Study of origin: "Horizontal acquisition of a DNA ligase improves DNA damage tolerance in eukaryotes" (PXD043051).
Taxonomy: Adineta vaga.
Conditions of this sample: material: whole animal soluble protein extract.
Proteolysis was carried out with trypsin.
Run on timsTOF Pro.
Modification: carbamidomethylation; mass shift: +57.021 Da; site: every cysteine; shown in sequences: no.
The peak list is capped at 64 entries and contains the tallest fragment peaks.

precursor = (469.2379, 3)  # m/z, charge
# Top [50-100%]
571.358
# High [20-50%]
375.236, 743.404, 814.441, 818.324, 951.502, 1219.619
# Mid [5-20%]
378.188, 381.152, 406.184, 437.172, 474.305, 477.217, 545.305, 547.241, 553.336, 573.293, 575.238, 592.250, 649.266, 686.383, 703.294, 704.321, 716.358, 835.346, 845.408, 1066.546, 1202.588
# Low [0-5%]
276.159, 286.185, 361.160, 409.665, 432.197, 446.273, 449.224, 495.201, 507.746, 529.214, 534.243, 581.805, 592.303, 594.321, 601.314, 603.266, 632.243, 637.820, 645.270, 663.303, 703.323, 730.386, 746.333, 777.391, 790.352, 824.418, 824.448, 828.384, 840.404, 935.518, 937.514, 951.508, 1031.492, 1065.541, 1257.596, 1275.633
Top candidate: WGPNHAGDPVVTR
Probability: 0.99
Next best: none in contention
Elemental formula: C62H92N20O18; Monoisotopic mass: 1404.6898 Da; Intensity explained: 67%; Backbone bonds with an ion: 10 of 12; Precursor neutral mass: 1404.692 Da
Matched peaks:
ion	m/z
y5++	286.19
y3	375.24
internal-HAGD	381.15
internal-GPNH	406.18
b8-NH3++	409.67
y4	474.31
y5	571.36
y11-NH3++	573.29
b5-NH3	575.24
y11++	581.81
internal-PNHAGD	592.25
y12-H2O++	601.31
b6	663.30
y6	686.38
b7-NH3	703.29
y7	743.40
y8	814.44
b8-NH3	818.32
b8	835.35
y9	951.50
y10	1065.54
y12-NH3	1202.59
y12	1219.62